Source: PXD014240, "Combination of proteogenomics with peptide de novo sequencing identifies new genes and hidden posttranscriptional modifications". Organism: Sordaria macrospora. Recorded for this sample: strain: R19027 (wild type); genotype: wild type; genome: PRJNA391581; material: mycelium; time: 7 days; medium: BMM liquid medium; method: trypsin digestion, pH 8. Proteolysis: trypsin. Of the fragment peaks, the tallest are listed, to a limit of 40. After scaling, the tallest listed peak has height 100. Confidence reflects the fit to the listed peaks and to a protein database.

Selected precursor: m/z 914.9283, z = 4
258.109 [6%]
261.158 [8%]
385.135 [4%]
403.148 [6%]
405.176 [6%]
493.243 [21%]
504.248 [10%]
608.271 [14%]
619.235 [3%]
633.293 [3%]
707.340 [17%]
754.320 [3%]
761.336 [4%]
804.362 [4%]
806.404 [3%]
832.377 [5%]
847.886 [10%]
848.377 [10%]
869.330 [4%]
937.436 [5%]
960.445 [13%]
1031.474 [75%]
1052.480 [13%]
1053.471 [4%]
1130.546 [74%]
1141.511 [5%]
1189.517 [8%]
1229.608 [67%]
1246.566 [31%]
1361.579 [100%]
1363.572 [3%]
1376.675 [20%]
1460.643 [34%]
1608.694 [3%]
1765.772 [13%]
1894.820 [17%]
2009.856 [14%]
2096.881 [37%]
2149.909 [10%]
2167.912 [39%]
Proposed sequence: FGEAVEQAQAVVFLASDEASFVN[Deamidated]GHDMVVDGGMTK
Match probability: 99%
Mods: deamidation on N23; Monoisotopic mass: 3655.6811 Da; Intensity explained: 94%; Cleavages seen: 27 of 34; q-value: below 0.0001; Protein match: Uncharacterized protein (SMACR_05988, A0A8S8ZXA1); Taxon: Sordaria macrospora; Neutral mass: 3655.684 Da; Order not shown by the fragments: F1-A4, G31-K35
Interpreted peaks: int(EQ) at 258.109; int(FL) at 261.158; b4 at 405.176; y5 at 493.243; b5 at 504.248; y6 at 608.271; b6 at 633.293; y7 at 707.340; b7 at 761.336; y15^2+ at 804.362; y8 at 806.404; b8 at 832.377; y16^2+ at 847.886; y9 at 937.436; b9 at 960.445; b10 at 1031.474; y10 at 1052.480; b11 at 1130.546; y11 at 1189.517; b12 at 1229.608; y12 at 1246.566; y13 at 1361.579; b13 at 1376.675; y14 at 1460.643; y17 at 1765.772; y18 at 1894.820; y19 at 2009.856; y20 at 2096.881; y21-H2O at 2149.909; y21 at 2167.912